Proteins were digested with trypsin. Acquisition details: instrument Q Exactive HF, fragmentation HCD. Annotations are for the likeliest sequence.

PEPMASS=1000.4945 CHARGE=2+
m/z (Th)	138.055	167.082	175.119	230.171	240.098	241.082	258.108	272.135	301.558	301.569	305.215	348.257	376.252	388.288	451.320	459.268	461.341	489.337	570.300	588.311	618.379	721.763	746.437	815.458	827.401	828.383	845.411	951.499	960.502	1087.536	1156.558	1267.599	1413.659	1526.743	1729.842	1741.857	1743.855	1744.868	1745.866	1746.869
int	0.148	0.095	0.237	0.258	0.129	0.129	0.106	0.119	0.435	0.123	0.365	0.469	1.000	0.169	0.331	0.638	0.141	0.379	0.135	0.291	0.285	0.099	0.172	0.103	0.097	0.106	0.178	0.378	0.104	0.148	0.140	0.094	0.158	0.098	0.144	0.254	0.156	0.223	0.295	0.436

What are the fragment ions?
m/z 175.119: y1
m/z 459.268: y4
m/z 588.311: y5
m/z 845.411: y7
m/z 1087.536: y9
m/z 376.252: b1
m/z 489.337: b2
m/z 618.379: b3
m/z 746.437: b4
m/z 272.135: y2-NH3
m/z 570.300: y5-H2O
m/z 827.401: y7-H2O
m/z 828.383: y7-NH3
m/z 1156.558: y10-H3PO4
m/z 1413.659: y12-H3PO4
m/z 1526.743: y13-H3PO4
m/z 815.458: b5-H3PO4
m/z 348.257: a1
m/z 461.341: a2
m/z 951.499: precursor-H3PO4^2+
m/z 240.098: EQ-H2O internal
m/z 258.108: EQ internal
m/z 305.215: tag ion

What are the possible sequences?
[TMTpro]-AIEQS[Phospho]IEQEEGLNR (0.90)

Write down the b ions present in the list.
b1, b2, b3 and b4.